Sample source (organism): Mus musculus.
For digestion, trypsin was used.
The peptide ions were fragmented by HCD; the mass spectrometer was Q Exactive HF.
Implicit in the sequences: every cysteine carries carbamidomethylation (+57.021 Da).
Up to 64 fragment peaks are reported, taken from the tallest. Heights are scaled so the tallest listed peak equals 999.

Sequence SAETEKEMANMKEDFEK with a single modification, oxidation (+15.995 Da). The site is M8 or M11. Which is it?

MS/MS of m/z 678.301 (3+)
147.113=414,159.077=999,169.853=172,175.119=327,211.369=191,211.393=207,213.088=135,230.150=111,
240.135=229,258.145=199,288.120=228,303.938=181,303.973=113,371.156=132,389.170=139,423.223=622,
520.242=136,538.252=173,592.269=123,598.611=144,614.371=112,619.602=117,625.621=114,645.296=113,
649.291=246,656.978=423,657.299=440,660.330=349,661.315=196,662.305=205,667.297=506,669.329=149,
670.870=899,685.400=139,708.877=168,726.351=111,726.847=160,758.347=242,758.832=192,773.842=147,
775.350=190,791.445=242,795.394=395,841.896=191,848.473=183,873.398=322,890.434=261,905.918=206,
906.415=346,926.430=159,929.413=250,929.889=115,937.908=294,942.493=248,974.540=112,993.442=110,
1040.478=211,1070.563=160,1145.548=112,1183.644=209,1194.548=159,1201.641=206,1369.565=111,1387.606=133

Evidence: y7 at 926.430 and y8 at 1040.478. Fits M8. Does not fit M11. M8 is the site: SAETEKEM(ox)ANMKEDFEK.

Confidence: 99%
Peaks accounted for:
mz,ion
159.08,b2
423.22,y3
667.30,y5
147.11,y1
795.39,y6
906.42,y15-CH4SO++ iso1
873.40,y14++
937.91,y15++
929.41,y15-NH3++
649.29,y5-H2O
758.35,y12++
288.12,b3
1040.48,y8
905.92,y15-CH4SO++
258.15,y2-H2O
775.35,b7
538.25,y4
726.85,y12-CH4SO++ iso1
926.43,y7
1194.55,y10-CH4SO
389.17,b4
520.24,y4-H2O
1387.61,y11
371.16,b4-H2O
1369.57,y11-H2O
726.35,y12-CH4SO++